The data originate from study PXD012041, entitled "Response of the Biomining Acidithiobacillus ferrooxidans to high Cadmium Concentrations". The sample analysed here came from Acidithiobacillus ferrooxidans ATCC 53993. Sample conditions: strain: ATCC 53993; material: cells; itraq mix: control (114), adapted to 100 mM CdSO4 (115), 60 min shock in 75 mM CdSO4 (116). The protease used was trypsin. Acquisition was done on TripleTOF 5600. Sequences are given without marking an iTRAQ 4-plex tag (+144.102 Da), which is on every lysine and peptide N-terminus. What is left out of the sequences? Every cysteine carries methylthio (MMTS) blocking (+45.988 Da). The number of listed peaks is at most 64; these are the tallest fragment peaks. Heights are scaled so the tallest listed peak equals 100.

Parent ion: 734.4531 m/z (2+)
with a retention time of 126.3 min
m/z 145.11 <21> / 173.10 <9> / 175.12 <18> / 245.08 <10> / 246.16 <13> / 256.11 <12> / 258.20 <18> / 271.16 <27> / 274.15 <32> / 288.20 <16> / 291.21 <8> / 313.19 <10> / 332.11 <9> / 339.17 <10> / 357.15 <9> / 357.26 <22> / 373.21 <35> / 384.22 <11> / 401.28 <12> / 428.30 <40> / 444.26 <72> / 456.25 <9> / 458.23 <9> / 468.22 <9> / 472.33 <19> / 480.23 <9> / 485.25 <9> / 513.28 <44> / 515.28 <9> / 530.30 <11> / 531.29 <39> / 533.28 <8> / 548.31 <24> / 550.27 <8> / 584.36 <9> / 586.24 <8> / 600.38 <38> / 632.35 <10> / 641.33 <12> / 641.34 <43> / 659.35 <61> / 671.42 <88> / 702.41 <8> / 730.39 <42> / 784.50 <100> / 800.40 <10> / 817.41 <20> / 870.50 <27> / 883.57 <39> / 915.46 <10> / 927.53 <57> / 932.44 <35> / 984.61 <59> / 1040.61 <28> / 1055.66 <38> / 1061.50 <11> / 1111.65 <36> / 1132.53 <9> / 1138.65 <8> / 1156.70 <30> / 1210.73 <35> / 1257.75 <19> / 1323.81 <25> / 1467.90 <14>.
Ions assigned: 927.53 is y_9, 428.30 is b_3, 1111.65 is y_11, 1210.73 is y_12, 1040.61 is y_10, 870.50 is y_8, 357.26 is b_2, 145.11 is whole tag, 175.12 is y_1, 258.20 is b_1, 1467.90 is precursor, 702.41 is y_6
Match: IVAIGPAAEILTR
Estimated probability: 0.99
Modified residues: only the fixed ones | Calculated mass: 1466.8942 Da | Precursor mass error: -1.8 ppm | Backbone bonds with an ion: 7 of 12 | Protein match: TRZ/ATZ family hydrolase (DN052_00315, A0A2W1KIH5) | Neutral mass: 1466.892 Da | Stretches of unproven order: P6-A7, A8-T12